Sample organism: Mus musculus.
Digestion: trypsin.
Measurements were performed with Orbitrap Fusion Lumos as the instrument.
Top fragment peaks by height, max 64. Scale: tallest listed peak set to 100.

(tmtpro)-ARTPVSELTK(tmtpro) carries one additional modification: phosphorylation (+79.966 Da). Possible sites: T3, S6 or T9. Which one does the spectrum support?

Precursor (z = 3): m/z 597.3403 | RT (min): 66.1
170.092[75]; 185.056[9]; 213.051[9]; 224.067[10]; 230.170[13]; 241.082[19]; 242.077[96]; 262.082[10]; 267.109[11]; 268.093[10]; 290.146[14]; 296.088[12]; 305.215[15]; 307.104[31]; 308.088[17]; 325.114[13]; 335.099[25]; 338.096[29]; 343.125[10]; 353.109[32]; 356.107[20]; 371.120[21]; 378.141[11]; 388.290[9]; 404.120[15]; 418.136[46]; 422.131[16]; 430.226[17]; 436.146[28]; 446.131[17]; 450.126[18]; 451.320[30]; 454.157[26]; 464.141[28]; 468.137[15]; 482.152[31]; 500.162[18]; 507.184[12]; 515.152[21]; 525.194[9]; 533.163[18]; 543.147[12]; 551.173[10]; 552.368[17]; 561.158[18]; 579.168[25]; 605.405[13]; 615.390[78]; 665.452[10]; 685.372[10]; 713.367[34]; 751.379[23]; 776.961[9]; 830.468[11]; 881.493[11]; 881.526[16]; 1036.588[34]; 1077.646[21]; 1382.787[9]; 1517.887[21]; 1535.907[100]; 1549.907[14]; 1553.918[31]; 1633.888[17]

T3 is the site: (tmtpro)-ART(ph)PVSELTK(tmtpro). b3 at 713.367, y5 at 881.526 and y7 at 1077.646 can be matched with the modification on T3, but not with it on S6. y2 at 552.368, b3 at 713.367 and y7 at 1077.646 can be explained by T3 but not by T9.

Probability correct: 0.98
Peak labels:
305.215 → whole tag
451.320 → y1
552.368 → y2
615.390 → b3-H3PO4
665.452 → y3
685.372 → a3
713.367 → b3
881.526 → y5
1077.646 → y7